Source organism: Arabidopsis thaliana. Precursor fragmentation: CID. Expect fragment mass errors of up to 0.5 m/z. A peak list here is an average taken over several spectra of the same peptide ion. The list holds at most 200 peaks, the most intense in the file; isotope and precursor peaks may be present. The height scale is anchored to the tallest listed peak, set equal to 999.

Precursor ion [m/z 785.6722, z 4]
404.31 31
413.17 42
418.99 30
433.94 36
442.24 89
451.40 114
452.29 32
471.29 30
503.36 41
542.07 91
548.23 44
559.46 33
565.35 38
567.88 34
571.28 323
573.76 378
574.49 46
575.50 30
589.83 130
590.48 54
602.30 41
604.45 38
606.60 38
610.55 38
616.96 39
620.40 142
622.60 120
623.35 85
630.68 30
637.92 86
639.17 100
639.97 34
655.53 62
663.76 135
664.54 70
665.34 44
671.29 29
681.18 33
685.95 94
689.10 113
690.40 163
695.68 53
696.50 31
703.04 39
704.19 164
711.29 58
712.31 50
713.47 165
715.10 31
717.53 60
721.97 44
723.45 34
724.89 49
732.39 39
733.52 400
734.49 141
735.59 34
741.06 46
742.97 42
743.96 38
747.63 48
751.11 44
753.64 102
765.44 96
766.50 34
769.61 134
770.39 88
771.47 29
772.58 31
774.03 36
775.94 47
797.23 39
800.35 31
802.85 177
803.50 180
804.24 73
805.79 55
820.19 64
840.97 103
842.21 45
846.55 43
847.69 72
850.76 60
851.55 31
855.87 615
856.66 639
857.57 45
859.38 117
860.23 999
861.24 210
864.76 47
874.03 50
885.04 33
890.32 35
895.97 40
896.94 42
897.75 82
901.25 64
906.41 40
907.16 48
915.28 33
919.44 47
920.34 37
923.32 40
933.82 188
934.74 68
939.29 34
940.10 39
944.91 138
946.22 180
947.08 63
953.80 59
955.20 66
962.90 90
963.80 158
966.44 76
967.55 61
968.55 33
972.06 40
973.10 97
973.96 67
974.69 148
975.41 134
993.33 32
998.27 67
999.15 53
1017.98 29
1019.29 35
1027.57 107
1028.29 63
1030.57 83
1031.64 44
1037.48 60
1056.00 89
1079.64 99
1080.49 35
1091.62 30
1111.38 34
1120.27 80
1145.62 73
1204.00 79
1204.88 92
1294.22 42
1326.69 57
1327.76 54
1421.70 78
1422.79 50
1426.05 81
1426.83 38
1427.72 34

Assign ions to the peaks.
451.40 y1 +K[+304.2054], 690.40 y6²⁺, 860.23 y9²⁺ +PEI, 573.76 y9³⁺, 933.82 y10²⁺ +M[+15.9949], 704.19 y12³⁺ +DE, 840.97 y16³⁺, 620.40 b3 +[+304.2054]-TTI, 733.52 b4 +L, 1145.62 b8, 637.92 b9²⁺ +E, 1421.70 b10 +M[+15.9949], 1030.57 b7 or y3, 1120.27 y13²⁺ or b17-H2O²⁺, 452.29 y1 13C, 734.49 b4 13C, 1422.79 b10 13C

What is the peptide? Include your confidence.
[+304.2054]-TTILPAEDEM[+15.9949]PEIM[+15.9949]DSFK[+304.2054]K[+304.2054] (prob. 99%)

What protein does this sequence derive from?
Glutamate--glyoxylate aminotransferase 1 (GGAT1, Q9LR30), residues 445 to 463.

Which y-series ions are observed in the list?
y1, y6, y9, y10, y12 and y16.

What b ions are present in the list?
b3, b4, b8, b9 and b10.

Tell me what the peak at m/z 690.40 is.
The m/z 690.40 peak is y6²⁺, meaning the last 6 residues (MDSFKK), charge 2+.